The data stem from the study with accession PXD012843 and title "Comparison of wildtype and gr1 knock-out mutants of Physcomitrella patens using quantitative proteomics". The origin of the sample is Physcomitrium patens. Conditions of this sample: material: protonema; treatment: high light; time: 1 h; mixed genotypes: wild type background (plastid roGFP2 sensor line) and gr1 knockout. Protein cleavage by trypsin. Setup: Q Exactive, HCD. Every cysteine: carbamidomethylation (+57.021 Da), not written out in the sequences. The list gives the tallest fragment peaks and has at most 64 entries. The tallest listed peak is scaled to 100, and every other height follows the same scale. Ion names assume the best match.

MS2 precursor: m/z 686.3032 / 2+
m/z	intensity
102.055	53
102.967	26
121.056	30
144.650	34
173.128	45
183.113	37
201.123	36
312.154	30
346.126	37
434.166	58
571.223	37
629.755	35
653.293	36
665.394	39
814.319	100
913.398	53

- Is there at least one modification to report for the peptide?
  The answer is no.

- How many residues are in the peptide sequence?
  Number of residues: 11.

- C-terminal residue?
  Aspartate, i.e. D.

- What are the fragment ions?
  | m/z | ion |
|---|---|
| 434.17 | y3 +HYD |
| 571.22 | y4 +H |
| 814.32 | y6 +GW |
| 913.40 | y7 +V |
| 629.76 | y10++ +SEE |
| 201.12 | b2 +LS |
| 183.11 | b2-H2O |
| 312.15 | b3-H2O |
| 173.13 | a2 |
| 346.13 | int. SEE |
| 102.06 | Imm-E |

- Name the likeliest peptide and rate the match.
  LSEEVGWHHYD
ID confidence: 99%
Competing matches: none found

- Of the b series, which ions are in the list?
  b2.

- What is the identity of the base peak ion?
  m/z 814.319 is y6: the last 6 residues (GWHHYD), charge 1+.